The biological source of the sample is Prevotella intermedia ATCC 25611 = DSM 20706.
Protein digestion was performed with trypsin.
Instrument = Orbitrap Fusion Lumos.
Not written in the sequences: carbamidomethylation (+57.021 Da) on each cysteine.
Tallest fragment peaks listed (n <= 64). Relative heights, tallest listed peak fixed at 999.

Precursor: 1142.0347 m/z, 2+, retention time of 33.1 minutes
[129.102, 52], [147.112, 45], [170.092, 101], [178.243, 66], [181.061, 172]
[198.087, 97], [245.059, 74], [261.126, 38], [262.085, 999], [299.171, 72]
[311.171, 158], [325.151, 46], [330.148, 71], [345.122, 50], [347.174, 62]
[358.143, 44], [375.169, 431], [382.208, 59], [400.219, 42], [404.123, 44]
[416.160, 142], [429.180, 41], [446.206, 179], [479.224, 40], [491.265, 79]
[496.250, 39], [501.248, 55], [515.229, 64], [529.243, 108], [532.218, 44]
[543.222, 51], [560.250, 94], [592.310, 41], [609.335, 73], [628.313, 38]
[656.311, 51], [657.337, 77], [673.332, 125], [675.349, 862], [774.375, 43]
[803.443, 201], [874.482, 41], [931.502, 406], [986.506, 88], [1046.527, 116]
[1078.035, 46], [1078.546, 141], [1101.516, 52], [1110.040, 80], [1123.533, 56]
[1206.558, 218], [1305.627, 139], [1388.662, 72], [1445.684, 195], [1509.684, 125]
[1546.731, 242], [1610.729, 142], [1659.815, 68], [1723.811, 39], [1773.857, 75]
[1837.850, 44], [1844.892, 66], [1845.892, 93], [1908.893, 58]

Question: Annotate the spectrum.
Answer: 147.112 -> y1, 491.265 -> y4, 675.349 -> y6, 803.443 -> y7, 874.482 -> y8, 931.502 -> y9, 1046.527 -> y10, 1206.558 -> y11, 1305.627 -> y12, 1509.684 -> y14, 1610.729 -> y15, 1723.811 -> y16, 1837.850 -> y17, 1908.893 -> y18, 262.085 -> b2, 375.169 -> b3, 446.206 -> b4, 560.250 -> b5, 673.332 -> b6, 774.375 -> b7, 129.102 -> y1-H2O, 657.337 -> y6-H2O, 1388.662 -> y13-CH4SO, 1445.684 -> y14-CH4SO, 1546.731 -> y15-CH4SO, 1659.815 -> y16-CH4SO, 1773.857 -> y17-CH4SO, 1844.892 -> y18-CH4SO, 198.087 -> b2-CH4SO, 245.059 -> b2-NH3, 311.171 -> b3-CH4SO, 358.143 -> b3-NH3, 382.208 -> b4-CH4SO, 429.180 -> b4-NH3, 496.250 -> b5-CH4SO, 543.222 -> b5-NH3, 609.335 -> b6-CH4SO, 656.311 -> b6-NH3, 347.174 -> a3, 1110.040 -> precursor-CH4SO^2, 261.126 -> internal M[Oxidation]I, 299.171 -> internal IAN, 345.122 -> internal PSC, 400.219 -> internal ANLT, 404.123 -> internal CDGA, 416.160 -> internal PSCA, 529.243 -> internal PSCAL, 1845.892 -> y18-CH4SO+i

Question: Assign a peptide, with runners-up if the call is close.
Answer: NM[Oxidation]IANLTGM[Oxidation]VCDGAKPSCALK - 0.99